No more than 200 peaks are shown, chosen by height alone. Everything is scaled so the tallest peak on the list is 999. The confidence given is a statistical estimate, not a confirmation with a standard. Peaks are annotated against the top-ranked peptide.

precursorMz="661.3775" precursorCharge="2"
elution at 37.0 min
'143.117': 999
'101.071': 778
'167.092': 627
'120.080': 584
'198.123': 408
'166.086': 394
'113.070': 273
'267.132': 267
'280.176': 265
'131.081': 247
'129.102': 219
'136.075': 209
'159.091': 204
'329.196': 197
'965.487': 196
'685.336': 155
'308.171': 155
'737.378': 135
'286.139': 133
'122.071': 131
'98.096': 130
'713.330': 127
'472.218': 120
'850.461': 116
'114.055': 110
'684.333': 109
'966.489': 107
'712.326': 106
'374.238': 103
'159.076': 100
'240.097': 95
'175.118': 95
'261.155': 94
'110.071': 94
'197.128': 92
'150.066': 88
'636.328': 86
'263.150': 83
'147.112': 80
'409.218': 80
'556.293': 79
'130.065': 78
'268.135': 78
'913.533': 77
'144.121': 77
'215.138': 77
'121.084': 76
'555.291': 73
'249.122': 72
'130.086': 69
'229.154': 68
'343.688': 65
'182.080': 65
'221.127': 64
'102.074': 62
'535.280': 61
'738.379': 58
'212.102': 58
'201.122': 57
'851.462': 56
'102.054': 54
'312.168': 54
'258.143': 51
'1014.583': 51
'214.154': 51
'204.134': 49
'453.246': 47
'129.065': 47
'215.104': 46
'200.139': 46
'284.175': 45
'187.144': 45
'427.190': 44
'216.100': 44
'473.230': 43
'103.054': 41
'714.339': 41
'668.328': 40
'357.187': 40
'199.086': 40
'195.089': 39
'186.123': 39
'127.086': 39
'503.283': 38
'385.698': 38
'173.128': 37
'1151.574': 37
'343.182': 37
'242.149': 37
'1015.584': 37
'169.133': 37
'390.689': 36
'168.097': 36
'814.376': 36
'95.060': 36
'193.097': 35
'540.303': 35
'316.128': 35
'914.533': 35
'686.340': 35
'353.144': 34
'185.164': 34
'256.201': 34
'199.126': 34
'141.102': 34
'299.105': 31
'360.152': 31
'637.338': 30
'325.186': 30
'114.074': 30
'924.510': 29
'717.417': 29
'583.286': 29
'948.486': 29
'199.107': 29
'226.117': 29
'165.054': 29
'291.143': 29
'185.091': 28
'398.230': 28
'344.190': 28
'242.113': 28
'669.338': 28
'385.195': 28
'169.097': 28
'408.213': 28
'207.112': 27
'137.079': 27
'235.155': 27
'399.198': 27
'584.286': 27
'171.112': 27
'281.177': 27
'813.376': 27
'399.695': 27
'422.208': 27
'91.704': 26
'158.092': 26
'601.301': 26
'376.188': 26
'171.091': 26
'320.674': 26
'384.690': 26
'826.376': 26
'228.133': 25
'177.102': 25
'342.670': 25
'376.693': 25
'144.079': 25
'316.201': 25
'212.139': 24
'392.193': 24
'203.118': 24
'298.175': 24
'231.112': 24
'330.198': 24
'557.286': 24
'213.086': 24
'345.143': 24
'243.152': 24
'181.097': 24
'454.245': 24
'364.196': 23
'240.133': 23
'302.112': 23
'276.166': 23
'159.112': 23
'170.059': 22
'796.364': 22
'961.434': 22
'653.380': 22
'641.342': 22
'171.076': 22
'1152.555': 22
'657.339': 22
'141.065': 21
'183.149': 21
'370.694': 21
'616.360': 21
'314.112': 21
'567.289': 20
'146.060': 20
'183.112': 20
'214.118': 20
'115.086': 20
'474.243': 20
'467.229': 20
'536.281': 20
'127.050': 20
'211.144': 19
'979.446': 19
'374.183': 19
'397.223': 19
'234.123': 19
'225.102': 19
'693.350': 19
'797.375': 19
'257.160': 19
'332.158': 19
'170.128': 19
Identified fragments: y(1) +K (147.112), y(2) +G (204.134), y(3) +G (261.155), y(4) +L (374.238), y(5) +E (503.283), y(6) +L (616.360), y(7) +T (717.417), y(9) +PV (913.533), y(10) +T (1014.583), b(1) +[Carbamidomethyl]-H (195.089), b(2) +L (308.171), b(3) +T (409.218), y(1)-H2O (129.102), y(1)-NH3 (130.086), y(2)-H2O (186.123), a(1) (167.092), a(2) (280.176), immonium E (102.054), immonium H (110.071), a(1) isotope (168.097), a(2) isotope (281.177), y(9) isotope (914.533), y(10) isotope (1015.584)
Call: [Carbamidomethyl]-HLTPVTLELGGK
Probability correct: 60%
Other candidates: H[Carbamidomethyl]LTPVTLELGGK (10%); none of these (30%)
Precursor neutral mass: 1320.740 Da

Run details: Cleaved with trypsin. How were the ions fragmented? By HCD.